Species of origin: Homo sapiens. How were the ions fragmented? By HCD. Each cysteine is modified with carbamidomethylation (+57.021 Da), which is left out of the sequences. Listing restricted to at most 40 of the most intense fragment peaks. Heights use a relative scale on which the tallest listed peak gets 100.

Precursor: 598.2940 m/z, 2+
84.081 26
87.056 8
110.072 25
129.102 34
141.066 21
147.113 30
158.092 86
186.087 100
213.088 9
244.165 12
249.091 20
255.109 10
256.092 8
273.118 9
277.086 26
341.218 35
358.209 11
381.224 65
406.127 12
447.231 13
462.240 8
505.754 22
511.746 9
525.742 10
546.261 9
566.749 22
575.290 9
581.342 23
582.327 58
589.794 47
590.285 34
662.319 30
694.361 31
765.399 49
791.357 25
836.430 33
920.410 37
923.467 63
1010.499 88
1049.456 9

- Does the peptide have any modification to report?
  Nope.

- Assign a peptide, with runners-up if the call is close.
  NASSAANAQPHK
Reliability: confident

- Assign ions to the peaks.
  186.09 b2+, 1010.50 y10+, 158.09 a2+, 381.22 y3+, 923.47 y9+, 765.40 y7+, 129.10 y1-H2O+, 836.43 y8+, 694.36 y6+, 147.11 y1+, 84.08 K-NH3 immonium, 110.07 H immonium, 505.75 y10++, 255.11 b3-H2O+, 273.12 b3+, 462.24 y9++, 256.09 b3-NH3+, 87.06 a1+

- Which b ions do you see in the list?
  b2 and b3.

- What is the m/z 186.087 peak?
  The peak at m/z 186.087 comes from b2+, that is, the first 2 residues (NA), charge 1+.

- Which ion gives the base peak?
  That peak, m/z 186.087, is b2+: the first 2 residues (NA), charge 1+.

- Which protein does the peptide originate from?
  Rho GTPase-activating protein 21 (ARHGAP21, Q5T5U3), residues 1932 to 1943.